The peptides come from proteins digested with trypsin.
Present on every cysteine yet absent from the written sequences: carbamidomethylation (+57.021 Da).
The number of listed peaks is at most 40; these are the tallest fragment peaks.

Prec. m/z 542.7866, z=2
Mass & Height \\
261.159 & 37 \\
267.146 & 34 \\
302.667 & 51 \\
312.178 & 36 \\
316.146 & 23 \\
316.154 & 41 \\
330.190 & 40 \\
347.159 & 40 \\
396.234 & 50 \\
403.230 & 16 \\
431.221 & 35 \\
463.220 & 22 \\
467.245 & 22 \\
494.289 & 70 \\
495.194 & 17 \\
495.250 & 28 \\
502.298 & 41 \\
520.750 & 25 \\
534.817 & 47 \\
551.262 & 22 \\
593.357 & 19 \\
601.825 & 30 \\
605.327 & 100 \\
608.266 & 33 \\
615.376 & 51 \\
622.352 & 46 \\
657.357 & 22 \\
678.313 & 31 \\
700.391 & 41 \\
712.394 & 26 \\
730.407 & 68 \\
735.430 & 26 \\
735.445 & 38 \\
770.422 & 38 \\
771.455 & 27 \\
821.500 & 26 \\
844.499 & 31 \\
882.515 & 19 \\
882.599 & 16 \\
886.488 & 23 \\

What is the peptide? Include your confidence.
SDFLQSFLK, 99%

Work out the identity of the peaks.
mz,ion
463.220,b4
605.327,y5-NH3
622.352,y5
678.313,b6
735.445,y6
882.515,y7

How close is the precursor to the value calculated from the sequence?
Theoretical m/z = 542.7873, thus error = -1.3 ppm.

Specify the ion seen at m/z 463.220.
For m/z 463.220, the assignment is b4: the first 4 residues (SDFL), charge 1+.

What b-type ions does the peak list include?
b4 and b6.

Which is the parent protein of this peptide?
Nuclear pore complex protein Nup107 (NUP107, P57740), residues 156 to 164.